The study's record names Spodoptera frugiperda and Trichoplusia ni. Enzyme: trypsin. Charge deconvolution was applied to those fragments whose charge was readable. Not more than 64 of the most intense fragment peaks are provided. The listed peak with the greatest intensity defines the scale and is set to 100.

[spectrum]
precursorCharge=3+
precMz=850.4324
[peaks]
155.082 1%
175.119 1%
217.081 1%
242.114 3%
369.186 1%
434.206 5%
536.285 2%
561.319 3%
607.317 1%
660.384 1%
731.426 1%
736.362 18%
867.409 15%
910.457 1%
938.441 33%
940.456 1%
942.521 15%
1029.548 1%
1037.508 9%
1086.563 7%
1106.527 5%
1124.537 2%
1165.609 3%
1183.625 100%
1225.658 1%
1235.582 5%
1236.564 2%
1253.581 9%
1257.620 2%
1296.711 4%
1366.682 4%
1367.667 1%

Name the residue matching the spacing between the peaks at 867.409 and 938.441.
Delta = 71.032; match: alanine (A) (residue mass 71.037).

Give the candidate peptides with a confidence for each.
HGLEVAEMAVSELPGSPNAVWTVR
Certainty: 0.99
Could also be: none found

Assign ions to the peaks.
internal PG 155.082; y1 175.119; internal SE 217.081; internal PGS 242.114; b8²⁺ 434.206; b5 536.285; y4 561.319; b6 607.317; y5 660.384; y6 731.426; b7 736.362; b8 867.409; b9 938.441; y8 942.521; y9 1029.548; b10 1037.508; y10 1086.563; b11-H2O 1106.527; b11 1124.537; y11-H2O 1165.609; y11 1183.625; b12-H2O 1235.582; b12 1253.581; y12 1296.711; b13 1366.682

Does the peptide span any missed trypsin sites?
Missed sites: 0.

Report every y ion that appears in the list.
y1, y4, y5, y6, y8, y9, y10, y11 and y12.

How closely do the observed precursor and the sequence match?
Theory gives m/z 850.4321; the error is then +0.4 ppm.